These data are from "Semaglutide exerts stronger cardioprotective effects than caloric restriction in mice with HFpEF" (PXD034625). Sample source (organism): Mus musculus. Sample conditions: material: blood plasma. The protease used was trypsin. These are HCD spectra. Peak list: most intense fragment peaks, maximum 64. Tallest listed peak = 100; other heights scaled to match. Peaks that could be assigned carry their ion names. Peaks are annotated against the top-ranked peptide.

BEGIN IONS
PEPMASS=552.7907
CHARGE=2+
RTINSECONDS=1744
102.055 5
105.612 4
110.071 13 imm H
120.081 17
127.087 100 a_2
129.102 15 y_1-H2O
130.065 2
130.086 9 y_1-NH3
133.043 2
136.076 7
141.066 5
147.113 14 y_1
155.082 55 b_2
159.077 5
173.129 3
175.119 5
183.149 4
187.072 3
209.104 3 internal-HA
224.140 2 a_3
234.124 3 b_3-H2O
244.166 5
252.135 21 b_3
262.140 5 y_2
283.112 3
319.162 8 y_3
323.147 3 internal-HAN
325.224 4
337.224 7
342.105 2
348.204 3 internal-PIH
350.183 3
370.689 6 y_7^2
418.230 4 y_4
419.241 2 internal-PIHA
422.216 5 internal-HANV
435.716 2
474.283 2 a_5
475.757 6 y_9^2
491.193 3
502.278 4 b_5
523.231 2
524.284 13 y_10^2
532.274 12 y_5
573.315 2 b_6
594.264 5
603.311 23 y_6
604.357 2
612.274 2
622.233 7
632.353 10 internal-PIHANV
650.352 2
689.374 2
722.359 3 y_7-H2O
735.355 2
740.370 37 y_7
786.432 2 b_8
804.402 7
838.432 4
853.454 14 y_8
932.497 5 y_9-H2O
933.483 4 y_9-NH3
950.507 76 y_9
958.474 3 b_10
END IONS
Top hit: GPPIHANVGDK (very strong, 99%)
PTMs: none
Theoretical neutral mass: 1103.5724 Da
Organism: Mus musculus
Neutral mass: 1103.567 Da